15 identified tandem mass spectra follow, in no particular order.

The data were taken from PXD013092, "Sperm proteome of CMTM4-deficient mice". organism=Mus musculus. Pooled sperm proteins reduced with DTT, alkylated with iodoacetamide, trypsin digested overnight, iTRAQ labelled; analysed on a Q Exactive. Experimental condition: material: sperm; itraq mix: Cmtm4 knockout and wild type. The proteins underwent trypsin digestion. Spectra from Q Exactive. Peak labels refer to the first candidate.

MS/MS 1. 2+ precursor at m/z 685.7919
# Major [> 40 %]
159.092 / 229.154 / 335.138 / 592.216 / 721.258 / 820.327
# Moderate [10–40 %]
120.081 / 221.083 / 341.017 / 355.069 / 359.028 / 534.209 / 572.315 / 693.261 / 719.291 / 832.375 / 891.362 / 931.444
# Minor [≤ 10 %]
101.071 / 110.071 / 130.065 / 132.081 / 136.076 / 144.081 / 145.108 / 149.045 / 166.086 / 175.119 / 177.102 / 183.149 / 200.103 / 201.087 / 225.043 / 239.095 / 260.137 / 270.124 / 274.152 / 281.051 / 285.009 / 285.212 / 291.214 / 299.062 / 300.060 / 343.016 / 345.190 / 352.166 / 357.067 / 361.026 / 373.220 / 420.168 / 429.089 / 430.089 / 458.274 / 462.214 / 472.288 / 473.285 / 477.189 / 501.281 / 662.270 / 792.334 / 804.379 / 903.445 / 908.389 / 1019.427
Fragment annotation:
166.086: y1
352.166: y2
260.137: b1
420.168: b2
477.189: b3
592.216: b4
721.258: b5
820.327: b6
891.362: b7
1019.427: b8
462.214: y3-18
693.261: a5
792.334: a6
200.103: int(AQ)
101.071: Imm-Q
120.081: Imm-F
159.092: Imm-W
145.108: intact tag
Sequence: [iTRAQ4plex]-DC[Carbamidomethyl]GDEVAQWF
Conf.: 0.99
Precursor mass error: -2.8 ppm | Matched intensity: 48% | Bonds covered: 9 of 9 | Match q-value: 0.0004 | Measured neutral mass: 1369.569 Da

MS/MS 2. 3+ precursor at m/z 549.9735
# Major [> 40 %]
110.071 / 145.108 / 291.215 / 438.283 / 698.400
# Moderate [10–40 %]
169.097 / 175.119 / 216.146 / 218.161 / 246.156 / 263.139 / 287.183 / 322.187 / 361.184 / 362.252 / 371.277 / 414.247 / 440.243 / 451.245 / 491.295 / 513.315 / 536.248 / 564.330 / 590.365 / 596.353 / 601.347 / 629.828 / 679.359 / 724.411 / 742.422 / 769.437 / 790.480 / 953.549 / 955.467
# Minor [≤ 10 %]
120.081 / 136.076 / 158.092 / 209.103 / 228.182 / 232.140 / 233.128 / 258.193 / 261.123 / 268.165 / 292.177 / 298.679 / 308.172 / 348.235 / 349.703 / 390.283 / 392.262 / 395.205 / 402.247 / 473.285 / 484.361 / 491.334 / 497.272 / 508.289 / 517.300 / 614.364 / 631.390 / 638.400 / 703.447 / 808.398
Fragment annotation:
291.215: y1
438.283: y2
601.347: y3
698.400: y4
349.703: y4^2
769.437: y5
246.156: b1
414.247: b3
513.315: b4
614.364: b5
742.422: b6
440.243: b7^2
679.359: b11^2
596.353: b5-18
724.411: b6-18
218.161: a1
169.097: int(PA)
209.103: int(HA)
233.128: int(PY-28)
261.123: int(PY)
268.165: int(PAV)
497.272: int(PAVTQ)
110.071: Imm-H
120.081: Imm-F
136.076: Imm-Y
145.108: intact tag
Sequence: [iTRAQ4plex]-TPAVTQHAPYFK[iTRAQ4plex]
Conf.: 0.99
Precursor mass error: -2.3 ppm | Matched intensity: 58% | Bonds covered: 10 of 11 | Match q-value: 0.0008 | Measured neutral mass: 1646.899 Da

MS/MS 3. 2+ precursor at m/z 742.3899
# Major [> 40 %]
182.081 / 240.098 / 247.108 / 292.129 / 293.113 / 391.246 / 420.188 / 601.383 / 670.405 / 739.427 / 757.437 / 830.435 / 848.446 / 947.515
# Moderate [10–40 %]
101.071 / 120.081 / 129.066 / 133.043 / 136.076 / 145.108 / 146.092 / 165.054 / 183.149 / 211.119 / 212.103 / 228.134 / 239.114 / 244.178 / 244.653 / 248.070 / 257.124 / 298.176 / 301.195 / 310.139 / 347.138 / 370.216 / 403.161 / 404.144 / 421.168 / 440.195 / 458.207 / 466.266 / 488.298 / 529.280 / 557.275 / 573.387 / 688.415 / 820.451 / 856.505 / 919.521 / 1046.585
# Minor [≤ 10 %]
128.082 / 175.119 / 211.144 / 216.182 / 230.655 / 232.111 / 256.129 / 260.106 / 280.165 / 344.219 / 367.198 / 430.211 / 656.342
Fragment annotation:
182.081: y1
310.139: y2
244.178: b1
391.246: b2
488.298: b3
601.383: b4
688.415: b5
848.446: b6
947.515: b7
1046.585: b8
292.129: y2-18
293.113: y2-17
420.188: y3-18
421.168: y3-17
670.405: b5-18
830.435: b6-18
216.182: a1
573.387: a4
820.451: a6
919.521: a7
183.149: int(PL-28)
211.144: int(PL)
228.134: int(VQ)
232.111: int(C[Carbamidomethyl]V-28)
248.070: int(SC[Carbamidomethyl])
257.124: int(QQ)
260.106: int(C[Carbamidomethyl]V)
280.165: int(PLS-18)
298.176: int(PLS)
347.138: int(SC[Carbamidomethyl]V)
458.207: int(PLSC[Carbamidomethyl])
557.275: int(PLSC[Carbamidomethyl]V)
656.342: int(PLSC[Carbamidomethyl]VV)
101.071: Imm-Q
120.081: Imm-F
133.043: Imm-C(cam)
136.076: Imm-Y
145.108: intact tag
Sequence: [iTRAQ4plex]-VFPLSC[Carbamidomethyl]VVQQY
Conf.: 0.99
Precursor mass error: -0.7 ppm | Matched intensity: 67% | Bonds covered: 10 of 10 | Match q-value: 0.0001 | Measured neutral mass: 1482.765 Da

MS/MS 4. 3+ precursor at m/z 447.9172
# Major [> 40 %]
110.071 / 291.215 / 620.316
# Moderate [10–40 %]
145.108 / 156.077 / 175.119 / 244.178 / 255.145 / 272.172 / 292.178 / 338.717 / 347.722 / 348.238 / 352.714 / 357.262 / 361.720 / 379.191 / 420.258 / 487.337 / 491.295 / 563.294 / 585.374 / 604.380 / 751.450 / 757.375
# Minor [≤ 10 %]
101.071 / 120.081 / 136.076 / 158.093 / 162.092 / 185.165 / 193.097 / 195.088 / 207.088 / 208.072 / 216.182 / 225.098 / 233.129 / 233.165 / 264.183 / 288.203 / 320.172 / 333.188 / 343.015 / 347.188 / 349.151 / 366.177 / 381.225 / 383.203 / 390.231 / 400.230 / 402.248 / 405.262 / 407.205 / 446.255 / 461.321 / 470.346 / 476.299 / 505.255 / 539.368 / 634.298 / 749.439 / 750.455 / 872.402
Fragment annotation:
175.119: y1
272.172: y2
400.230: y3
563.294: y4
620.316: y5
757.375: y6
379.191: y6^2
872.402: y7
244.178: b1
357.262: b2
470.346: b3
585.374: b4
361.720: b5^2
390.231: b6^2
158.093: y1-17
255.145: y2-17
383.203: y3-17
352.714: b5-18^2
381.225: b6-18^2
216.182: a1
195.088: int(HG)
349.151: int(GYQ)
366.177: int(IN[Deamidated]H)
101.071: Imm-Q
110.071: Imm-H
136.076: Imm-Y
145.108: intact tag
Sequence: [iTRAQ4plex]-VIIN[Deamidated]HGYQPR
Conf.: 0.99
Precursor mass error: -1.9 ppm | Matched intensity: 59% | Bonds covered: 9 of 9 | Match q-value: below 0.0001 | Measured neutral mass: 1340.730 Da

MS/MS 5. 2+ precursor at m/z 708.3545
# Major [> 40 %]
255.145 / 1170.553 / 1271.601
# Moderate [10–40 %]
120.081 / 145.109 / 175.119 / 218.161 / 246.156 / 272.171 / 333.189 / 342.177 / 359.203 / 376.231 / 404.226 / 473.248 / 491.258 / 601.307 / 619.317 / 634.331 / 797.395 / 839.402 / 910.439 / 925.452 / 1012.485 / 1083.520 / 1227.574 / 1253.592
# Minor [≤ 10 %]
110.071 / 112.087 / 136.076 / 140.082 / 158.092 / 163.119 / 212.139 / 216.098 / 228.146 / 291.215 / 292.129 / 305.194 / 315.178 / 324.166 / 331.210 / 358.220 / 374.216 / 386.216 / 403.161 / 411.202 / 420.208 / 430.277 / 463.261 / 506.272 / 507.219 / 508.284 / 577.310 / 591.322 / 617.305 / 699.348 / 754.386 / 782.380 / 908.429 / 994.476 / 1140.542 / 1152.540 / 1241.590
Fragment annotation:
175.119: y1
272.171: y2
359.203: y3
506.272: y4
577.310: y5
634.331: y6
797.395: y7
925.452: y8
1012.485: y9
1083.520: y10
1170.553: y11
246.156: b1
333.189: b2
404.226: b3
491.258: b4
619.317: b5
782.380: b6
839.402: b7
910.439: b8
1241.590: b11
158.092: y1-17
255.145: y2-17
342.177: y3-17
617.305: y6-17
908.429: y8-17
994.476: y9-18
1152.540: y11-18
315.178: b2-18
386.216: b3-18
473.248: b4-18
601.307: b5-18
218.161: a1
305.194: a2
376.231: a3
463.261: a4
591.322: a5
754.386: a6
699.348: precursor-18^2
216.098: int(SQ)
292.129: int(QY)
112.087: Imm-R-17
120.081: Imm-F
136.076: Imm-Y
145.109: intact tag
Sequence: [iTRAQ4plex]-TSASQYGAFSPR
Conf.: 0.99
Precursor mass error: -1.3 ppm | Matched intensity: 76% | Bonds covered: 11 of 11 | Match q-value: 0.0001 | Measured neutral mass: 1414.694 Da

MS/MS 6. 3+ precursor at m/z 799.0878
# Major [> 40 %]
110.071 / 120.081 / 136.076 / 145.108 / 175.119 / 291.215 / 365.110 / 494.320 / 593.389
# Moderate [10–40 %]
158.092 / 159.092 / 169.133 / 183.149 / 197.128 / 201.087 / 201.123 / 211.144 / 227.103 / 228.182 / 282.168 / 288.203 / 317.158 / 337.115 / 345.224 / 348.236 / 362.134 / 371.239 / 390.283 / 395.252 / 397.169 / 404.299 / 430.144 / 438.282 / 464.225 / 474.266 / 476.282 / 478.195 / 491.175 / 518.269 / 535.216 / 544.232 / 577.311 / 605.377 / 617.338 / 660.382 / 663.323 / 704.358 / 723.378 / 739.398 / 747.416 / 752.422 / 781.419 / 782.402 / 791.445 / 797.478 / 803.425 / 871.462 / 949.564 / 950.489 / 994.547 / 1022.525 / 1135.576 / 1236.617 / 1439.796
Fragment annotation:
175.119: y1
345.224: y3
474.266: y4
704.358: y6
803.425: y7
950.489: y8
1135.576: y10
1236.617: y11
282.168: b1
395.252: b2
494.320: b3
593.389: b4
797.478: b6
158.092: y1-17
110.071: Imm-H
120.081: Imm-F
145.108: intact tag
Sequence: [iTRAQ4plex]-HLVVFGASGFTGQFVTEEVAR
Conf.: 0.99
Precursor mass error: -1.6 ppm | Matched intensity: 38% | Bonds covered: 13 of 20 | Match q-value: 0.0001 | Measured neutral mass: 2394.242 Da

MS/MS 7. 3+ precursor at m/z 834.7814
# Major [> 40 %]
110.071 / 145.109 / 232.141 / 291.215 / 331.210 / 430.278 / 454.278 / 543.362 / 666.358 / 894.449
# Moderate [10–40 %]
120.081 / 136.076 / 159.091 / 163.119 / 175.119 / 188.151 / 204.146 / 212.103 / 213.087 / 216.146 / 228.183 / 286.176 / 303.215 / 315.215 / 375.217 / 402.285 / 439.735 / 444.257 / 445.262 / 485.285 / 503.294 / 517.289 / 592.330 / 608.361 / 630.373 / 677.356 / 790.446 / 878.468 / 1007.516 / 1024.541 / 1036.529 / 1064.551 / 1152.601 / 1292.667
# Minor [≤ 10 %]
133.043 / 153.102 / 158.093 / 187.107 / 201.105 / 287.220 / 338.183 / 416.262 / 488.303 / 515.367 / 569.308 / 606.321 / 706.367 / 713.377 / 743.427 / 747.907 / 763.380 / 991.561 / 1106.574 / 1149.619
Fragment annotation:
175.119: y1
606.321: y6
677.356: y7
790.446: y8
1024.541: y10
1152.601: y11
375.217: b4^2
878.468: b5
439.735: b5^2
991.561: b6
158.093: y1-17
444.257: y4-18
1007.516: y10-17
666.358: b9-18^2
120.081: Imm-F
133.043: Imm-C(cam)
145.109: intact tag
Sequence: [iTRAQ4plex]-K[iTRAQ4plex]ATC[Carbamidomethyl]ELFPNQSFLASGSSIR with an M+1 precursor
Conf.: 0.85
Matched intensity: 28% | Bonds covered: 9 of 19 | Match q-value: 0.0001 | Measured neutral mass: 2501.322 Da (M+1 peak)

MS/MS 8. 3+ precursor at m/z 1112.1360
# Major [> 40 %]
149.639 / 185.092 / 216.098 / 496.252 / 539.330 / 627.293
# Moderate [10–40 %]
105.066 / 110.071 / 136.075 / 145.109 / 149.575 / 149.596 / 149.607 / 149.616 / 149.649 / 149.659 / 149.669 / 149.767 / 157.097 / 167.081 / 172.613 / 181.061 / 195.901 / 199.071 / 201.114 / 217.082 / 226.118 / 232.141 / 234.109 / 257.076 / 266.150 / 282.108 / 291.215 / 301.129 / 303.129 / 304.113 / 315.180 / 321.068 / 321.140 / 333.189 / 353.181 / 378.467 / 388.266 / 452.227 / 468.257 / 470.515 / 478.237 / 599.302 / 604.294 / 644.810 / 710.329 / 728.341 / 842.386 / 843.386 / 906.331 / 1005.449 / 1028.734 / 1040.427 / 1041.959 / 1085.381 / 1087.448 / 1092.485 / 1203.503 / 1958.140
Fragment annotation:
234.109: y2
321.140: y3
604.294: y6
232.141: b1
333.189: b2
496.252: b3
627.293: b4
728.341: b5
842.386: b6
1005.449: b7
1092.485: b8
216.098: y2-18
217.082: y2-17
303.129: y3-18
304.113: y3-17
315.180: b2-18
478.237: b3-18
710.329: b5-18
1203.503: b9-18
1087.448: b17-18^2
468.257: a3
599.302: a4
157.097: int(PS-28)
167.081: int(PS-18)
185.092: int(PS)
226.118: int(PQ)
301.129: int(HY)
321.068: int(C[Carbamidomethyl]C[Carbamidomethyl])
110.071: Imm-H
136.075: Imm-Y
145.109: intact tag
843.386: b6 isotope
Sequence: [iTRAQ4plex]-STYMTNYSEPQPTHYSC[Carbamidomethyl]C[Carbamidomethyl]VYDPSVSQS with an M+2 precursor
Conf.: 0.90
Matched intensity: 60% | Bonds covered: 11 of 26 | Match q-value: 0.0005 | Measured neutral mass: 3333.386 Da (M+2 peak)

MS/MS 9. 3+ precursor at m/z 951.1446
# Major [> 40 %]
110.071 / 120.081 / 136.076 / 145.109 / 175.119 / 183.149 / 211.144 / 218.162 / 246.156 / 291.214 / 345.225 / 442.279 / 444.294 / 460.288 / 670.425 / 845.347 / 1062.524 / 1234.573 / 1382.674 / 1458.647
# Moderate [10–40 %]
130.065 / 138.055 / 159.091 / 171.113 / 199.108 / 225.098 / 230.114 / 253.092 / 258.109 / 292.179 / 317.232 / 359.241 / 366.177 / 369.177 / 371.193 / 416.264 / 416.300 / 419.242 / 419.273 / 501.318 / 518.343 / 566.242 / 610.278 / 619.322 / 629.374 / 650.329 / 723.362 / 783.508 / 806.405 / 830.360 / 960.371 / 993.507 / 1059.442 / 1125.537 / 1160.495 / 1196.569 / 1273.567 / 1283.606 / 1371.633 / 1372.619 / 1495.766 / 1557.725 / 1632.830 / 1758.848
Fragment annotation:
175.119: y1
419.242: y3
619.322: y5
1062.524: y9
1234.573: y11
1371.633: y12
246.156: b1
359.241: b2
460.288: b3
670.425: b5
783.508: b6
442.279: b3-18
218.162: a1
171.113: int(VA)
183.149: int(PI-28)
199.108: int(TP)
211.144: int(PI)
230.114: int(QE-28)
258.109: int(QE)
371.193: int(IQE)
110.071: Imm-H
120.081: Imm-F
136.076: Imm-Y
145.109: intact tag
Sequence: [iTRAQ4plex]-TLTPIIQEYFEHGDTNEVAEMLR with an M+1 precursor
Conf.: 0.98
Matched intensity: 52% | Bonds covered: 11 of 22 | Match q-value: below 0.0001 | Measured neutral mass: 2850.412 Da (M+1 peak)

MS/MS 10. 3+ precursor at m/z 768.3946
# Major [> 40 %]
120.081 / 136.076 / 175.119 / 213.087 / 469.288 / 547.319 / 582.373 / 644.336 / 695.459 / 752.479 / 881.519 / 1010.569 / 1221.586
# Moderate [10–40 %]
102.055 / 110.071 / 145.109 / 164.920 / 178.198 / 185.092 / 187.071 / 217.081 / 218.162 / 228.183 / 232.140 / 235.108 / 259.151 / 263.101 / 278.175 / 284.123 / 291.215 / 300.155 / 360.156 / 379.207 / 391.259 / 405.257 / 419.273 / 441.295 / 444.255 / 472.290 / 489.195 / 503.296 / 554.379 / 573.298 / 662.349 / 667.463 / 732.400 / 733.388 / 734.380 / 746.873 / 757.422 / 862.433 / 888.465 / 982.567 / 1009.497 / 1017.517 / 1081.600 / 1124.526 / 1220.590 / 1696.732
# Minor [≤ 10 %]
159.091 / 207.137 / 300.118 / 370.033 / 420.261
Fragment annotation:
175.119: y1
232.140: y2
547.319: y5
662.349: y6
733.388: y7
862.433: y8
1009.497: y9
1124.526: y10
1221.586: y11
469.288: b4
582.373: b5
695.459: b6
752.479: b7
881.519: b8
1010.569: b9
1081.600: b10
644.336: y6-18
441.295: a4
554.379: a5
667.463: a6
982.567: a9
185.092: int(PD-28)
187.071: int(GE)
213.087: int(PD)
217.081: int(N[Deamidated]T)
235.108: int(DF-28)
263.101: int(DF)
284.123: int(APD)
300.155: int(LGE)
360.156: int(PDF)
489.195: int(PDFE)
102.055: Imm-E
120.081: Imm-F
145.109: intact tag
Sequence: [iTRAQ4plex]-PGGLLLGEEAPDFEAN[Deamidated]TTIGR with an M+1 precursor
Conf.: 0.90
Matched intensity: 71% | Bonds covered: 15 of 20 | Measured neutral mass: 2302.162 Da (M+1 peak)

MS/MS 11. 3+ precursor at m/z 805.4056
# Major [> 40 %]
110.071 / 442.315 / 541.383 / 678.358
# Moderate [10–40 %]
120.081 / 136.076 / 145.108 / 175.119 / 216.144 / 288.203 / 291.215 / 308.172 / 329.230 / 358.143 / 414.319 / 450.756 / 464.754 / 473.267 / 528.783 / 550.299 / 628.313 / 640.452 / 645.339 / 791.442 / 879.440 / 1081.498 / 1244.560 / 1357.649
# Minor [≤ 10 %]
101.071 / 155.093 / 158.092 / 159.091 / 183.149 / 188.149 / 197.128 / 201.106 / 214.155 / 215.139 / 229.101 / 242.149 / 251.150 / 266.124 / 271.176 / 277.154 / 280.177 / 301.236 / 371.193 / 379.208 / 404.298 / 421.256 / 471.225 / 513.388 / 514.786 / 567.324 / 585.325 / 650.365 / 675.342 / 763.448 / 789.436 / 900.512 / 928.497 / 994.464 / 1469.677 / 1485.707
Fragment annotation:
175.119: y1
288.203: y2
645.339: y5
879.440: y7
994.464: y8
1081.498: y9
1244.560: y10
1357.649: y11
1485.707: y12
308.172: b1
421.256: b2
550.299: b3
678.358: b4
791.442: b5
928.497: b6
464.754: b6^2
528.783: b7^2
585.325: b8^2
158.092: y1-17
271.176: y2-17
628.313: y5-17
280.177: a1
650.365: a4
763.448: a5
900.512: a6
201.106: int(PM-28)
214.155: int(QL-28)
229.101: int(PM)
242.149: int(QL)
251.150: int(LH)
266.124: int(HQ)
277.154: int(LY)
358.143: int(PME)
371.193: int(LEQ)
379.208: int(QLH)
471.225: int(PMEL)
101.071: Imm-Q
110.071: Imm-H
120.081: Imm-F
136.076: Imm-Y
145.108: intact tag
Sequence: [iTRAQ4plex]-YLEQLHQLYSDSFPMELR with an M+1 precursor
Conf.: 0.99
Matched intensity: 60% | Bonds covered: 14 of 17 | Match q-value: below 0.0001 | Measured neutral mass: 2413.195 Da (M+1 peak)

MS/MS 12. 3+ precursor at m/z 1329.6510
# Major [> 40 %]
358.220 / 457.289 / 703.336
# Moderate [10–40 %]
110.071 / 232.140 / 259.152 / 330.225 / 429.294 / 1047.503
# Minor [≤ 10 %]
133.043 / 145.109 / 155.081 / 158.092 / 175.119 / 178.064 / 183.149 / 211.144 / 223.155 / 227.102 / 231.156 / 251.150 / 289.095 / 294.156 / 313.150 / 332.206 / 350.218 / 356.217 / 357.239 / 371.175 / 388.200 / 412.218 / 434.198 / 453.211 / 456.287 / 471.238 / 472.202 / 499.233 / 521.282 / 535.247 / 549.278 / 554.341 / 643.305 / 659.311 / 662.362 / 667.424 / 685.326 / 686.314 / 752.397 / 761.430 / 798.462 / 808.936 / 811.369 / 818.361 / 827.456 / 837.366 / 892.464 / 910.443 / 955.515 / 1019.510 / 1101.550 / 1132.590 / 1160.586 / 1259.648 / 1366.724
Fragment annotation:
175.119: y1
232.140: y2
434.198: y4
535.247: y5
703.336: y7
818.361: y8
1101.550: y11
259.152: b1
358.220: b2
457.289: b3
554.341: b4
667.424: b5
827.456: b6
955.515: b7
1366.724: b12
752.397: b13^2
808.936: b14^2
158.092: y1-17
685.326: y7-18
686.314: y7-17
231.156: a1
330.225: a2
429.294: a3
155.081: int(PG)
183.149: int(PI-28)
211.144: int(PI)
223.155: int(HI-28)
227.102: int(PE)
251.150: int(HI)
289.095: int(C[Carbamidomethyl]Q)
294.156: int(GVH)
313.150: int(QPS)
350.218: int(VHI)
371.175: int(PIC[Carbamidomethyl])
412.218: int(PSAGV)
472.202: int(PATSD)
499.233: int(PIC[Carbamidomethyl]Q)
549.278: int(PSAGVH)
110.071: Imm-H
133.043: Imm-C(cam)
145.109: intact tag
Sequence: [iTRAQ4plex]-NVVPIC[Carbamidomethyl]QPSAGVHIVMPGYYSPENMGLLDPATSDGR with an M+1 precursor
Conf.: 0.85
Matched intensity: 84% | Bonds covered: 17 of 35 | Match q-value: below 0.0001 | Measured neutral mass: 3985.931 Da (M+1 peak)

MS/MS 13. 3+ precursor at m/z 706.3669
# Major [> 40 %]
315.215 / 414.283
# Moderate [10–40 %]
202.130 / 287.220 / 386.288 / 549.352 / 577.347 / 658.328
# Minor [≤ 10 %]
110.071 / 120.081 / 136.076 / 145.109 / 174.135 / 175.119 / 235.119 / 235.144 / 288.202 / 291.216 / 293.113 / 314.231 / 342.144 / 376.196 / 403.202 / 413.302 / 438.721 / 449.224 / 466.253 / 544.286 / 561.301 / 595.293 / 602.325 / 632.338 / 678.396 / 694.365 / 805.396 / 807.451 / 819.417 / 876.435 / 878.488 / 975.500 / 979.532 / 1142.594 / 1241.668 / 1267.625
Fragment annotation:
175.119: y1
466.253: y4
595.293: y5
694.365: y6
807.451: y7
878.488: y8
979.532: y9
1142.594: y10
1241.668: y11
376.196: b3
544.286: b5
658.328: b6
805.396: b7
876.435: b8
975.500: b9
449.224: y4-17
110.071: Imm-H
120.081: Imm-F
136.076: Imm-Y
145.109: intact tag
Sequence: [iTRAQ4plex]-SGSPANFAVYTALVEPHGR
Conf.: 0.99
Precursor mass error: -1.6 ppm | Matched intensity: 18% | Bonds covered: 13 of 18 | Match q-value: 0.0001 | Measured neutral mass: 2116.079 Da

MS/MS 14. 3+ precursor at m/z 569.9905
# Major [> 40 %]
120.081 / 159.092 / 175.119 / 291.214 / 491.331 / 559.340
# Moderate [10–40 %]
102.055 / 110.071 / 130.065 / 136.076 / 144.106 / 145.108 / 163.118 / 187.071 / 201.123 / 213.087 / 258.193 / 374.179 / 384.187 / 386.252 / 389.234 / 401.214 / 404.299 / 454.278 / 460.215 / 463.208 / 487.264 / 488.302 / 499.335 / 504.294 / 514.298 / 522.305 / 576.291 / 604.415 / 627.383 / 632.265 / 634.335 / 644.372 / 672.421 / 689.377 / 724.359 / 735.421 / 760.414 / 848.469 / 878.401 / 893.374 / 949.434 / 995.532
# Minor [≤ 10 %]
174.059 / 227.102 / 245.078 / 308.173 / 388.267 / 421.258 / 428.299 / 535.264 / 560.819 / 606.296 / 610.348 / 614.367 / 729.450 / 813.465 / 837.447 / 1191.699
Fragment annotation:
291.214: y1
404.299: y2
491.331: y3
604.415: y4
258.193: b1
389.234: b2
488.302: b3
559.340: b4
672.421: b5
729.450: b6
102.055: Imm-E
145.108: intact tag
Sequence: [iTRAQ4plex]-IMVALGEEDLSIK[iTRAQ4plex] with an M+2 precursor
Conf.: 0.90
Matched intensity: 29% | Bonds covered: 10 of 12 | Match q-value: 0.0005 | Measured neutral mass: 1706.950 Da (M+2 peak)

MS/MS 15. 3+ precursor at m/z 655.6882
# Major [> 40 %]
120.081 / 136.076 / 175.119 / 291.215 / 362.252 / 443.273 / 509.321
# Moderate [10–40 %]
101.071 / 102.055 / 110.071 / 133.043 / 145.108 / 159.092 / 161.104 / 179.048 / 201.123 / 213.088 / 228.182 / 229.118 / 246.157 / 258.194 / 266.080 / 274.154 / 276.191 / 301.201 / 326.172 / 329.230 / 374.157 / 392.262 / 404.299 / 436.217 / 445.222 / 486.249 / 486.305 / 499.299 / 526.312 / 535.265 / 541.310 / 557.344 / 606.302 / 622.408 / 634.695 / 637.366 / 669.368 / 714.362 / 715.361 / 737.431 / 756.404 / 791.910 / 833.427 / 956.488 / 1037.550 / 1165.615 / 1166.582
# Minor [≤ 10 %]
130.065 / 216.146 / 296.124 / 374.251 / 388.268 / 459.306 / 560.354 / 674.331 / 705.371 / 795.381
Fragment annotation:
291.215: y1
362.252: y2
509.321: y3
622.408: y4
737.431: y5
216.146: b1
329.230: b2
443.273: b3
669.368: b5
756.404: b6
102.055: Imm-E
120.081: Imm-F
145.108: intact tag
Sequence: [iTRAQ4plex]-ALNPESNTSGLDIFAK[iTRAQ4plex]
Conf.: 0.99
Precursor mass error: -1.6 ppm | Matched intensity: 39% | Bonds covered: 10 of 15 | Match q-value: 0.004 | Measured neutral mass: 1964.043 Da